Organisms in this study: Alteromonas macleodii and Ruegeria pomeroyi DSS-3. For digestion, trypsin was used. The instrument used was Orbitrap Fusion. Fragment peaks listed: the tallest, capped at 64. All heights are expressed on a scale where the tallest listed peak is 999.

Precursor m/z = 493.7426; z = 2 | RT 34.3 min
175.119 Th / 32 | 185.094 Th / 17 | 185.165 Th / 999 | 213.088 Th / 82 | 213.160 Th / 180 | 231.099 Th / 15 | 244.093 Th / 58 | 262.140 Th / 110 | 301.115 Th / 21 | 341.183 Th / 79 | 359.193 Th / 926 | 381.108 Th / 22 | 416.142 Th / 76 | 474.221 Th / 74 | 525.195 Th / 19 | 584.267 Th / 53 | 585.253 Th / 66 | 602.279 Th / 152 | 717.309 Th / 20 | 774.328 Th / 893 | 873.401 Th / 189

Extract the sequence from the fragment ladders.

Precursor record: m/z 493.7426 | charge 2+ | neutral mass 985.471 Da.

The y series goes from the C-terminus, and its starting value is water plus a proton (19.018):
y2 262.140: +243.122 = a gap (could be D + K, or R + S, in either order)
y3 359.193: +97.053 = P
y4 474.221: +115.028 = D
y5 602.279: +128.058 = Q
y6 717.309: +115.030 = D
y7 774.328: +57.019 = G
y8 873.401: +99.073 = V
Whole peptide (MH+) minus the last y ion: 113.08 = L/I

Together the steps give LVGDQDP(243.122 Da), with each open stretch written as its mass. I and L are not distinguished.

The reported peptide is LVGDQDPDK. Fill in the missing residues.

The gap of 243.122 is DK, calculated 243.122.
Whole peptide: calculated 985.472 Da, measured 985.471.

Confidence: 0.99
Ions assigned:
int(DP-CO): 185.094
a2: 185.165
int(DP): 213.088
b2: 213.160
int(DQ): 244.093
y2: 262.140
int(GDQ): 301.115
y3-H2O: 341.183
y3: 359.193
int(GDQD): 416.142
y4: 474.221
y5-H2O: 584.267
y5-NH3: 585.253
y5: 602.279
y6: 717.309
y7: 774.328
y8: 873.401